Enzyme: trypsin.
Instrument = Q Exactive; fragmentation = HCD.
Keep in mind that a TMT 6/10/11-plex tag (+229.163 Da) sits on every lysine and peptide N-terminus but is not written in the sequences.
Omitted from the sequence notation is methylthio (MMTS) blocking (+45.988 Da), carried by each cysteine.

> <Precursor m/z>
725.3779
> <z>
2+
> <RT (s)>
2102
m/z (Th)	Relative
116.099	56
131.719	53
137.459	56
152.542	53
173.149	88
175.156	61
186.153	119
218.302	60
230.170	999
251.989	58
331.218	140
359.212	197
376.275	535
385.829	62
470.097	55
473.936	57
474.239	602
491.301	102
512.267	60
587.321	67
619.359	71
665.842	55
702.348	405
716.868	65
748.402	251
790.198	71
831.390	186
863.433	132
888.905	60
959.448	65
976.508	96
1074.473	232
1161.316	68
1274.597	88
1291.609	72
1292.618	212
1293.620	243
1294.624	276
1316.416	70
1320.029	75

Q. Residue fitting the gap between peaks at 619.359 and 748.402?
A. Taking the difference yields 129.043, in agreement with glutamate (E), residue mass 129.043.

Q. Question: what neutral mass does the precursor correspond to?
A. Evaluating 2 × (m/z − 1.00728) gives 1448.741 Da.

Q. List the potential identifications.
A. EDLDEQDK (99%)

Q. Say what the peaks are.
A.
intact tag 230.170
a(1) 331.218
b(1) 359.212
y(1) 376.275
b(2) 474.239
y(2) 491.301
b(3) 587.321
y(3) 619.359
b(4) 702.348
prec-NH3²⁺ 716.868
y(4) 748.402
b(5) 831.390
y(5) 863.433
b(6) 959.448
y(6) 976.508
b(7) 1074.473

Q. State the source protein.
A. Thyroid hormone receptor associated protein 3 (THRAP3, A0A5F9C5I9), residues 429 to 436.

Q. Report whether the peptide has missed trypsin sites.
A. No missed sites.

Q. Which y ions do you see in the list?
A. y1, y2, y3, y4, y5 and y6.

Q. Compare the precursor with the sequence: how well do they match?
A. A theoretical m/z of 725.3773 puts the error at +0.8 ppm.